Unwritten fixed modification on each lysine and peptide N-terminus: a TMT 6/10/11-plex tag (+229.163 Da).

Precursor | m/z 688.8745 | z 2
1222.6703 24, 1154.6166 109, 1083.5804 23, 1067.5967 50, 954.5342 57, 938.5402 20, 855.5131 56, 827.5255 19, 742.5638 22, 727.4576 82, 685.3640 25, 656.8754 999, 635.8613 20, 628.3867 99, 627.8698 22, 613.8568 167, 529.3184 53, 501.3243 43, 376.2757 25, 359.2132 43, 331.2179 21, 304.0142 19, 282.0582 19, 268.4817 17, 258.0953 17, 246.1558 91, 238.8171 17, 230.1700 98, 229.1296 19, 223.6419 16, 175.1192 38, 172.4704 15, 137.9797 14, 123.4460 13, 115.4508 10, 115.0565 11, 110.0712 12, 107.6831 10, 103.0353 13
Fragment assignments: y(1) 175.1192, y(2) 246.1558, b(1) 359.2132, b(3) 529.3184, b(4) 628.3867, b(5) 727.4576, b(6) 855.5131, y(2)-NH3 229.1296, y(6)-CH4SO 685.3640, y(9)-CH4SO 954.5342, b(8)-CH4SO 1067.5967, a(1) 331.2179, a(3) 501.3243, parent-CH4SO 2+ 656.8754, tag ion 230.1700
Candidate peptides:
1) EGLVVQM(ox)EAR (prob. 99%)
Modified residues: oxidation on M7 | Formula: C55[13C]4H102N15[15N]O19S | Precursor error: +0.9 ppm | Share of listed intensity explained: 73% | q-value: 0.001 | Neutral mass: 1375.734 Da

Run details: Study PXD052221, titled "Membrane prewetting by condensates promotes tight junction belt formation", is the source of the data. Species sampled: Canis lupus familiaris. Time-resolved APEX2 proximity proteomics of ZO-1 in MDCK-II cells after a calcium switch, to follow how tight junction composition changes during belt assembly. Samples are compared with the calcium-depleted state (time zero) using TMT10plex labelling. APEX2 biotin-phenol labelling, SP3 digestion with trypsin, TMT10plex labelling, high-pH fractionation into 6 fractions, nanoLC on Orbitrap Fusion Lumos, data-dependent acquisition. Sample conditions: strain: MDCK-II. Digestion of the proteins employed trypsin. The instrument in this experiment was Orbitrap Fusion Lumos.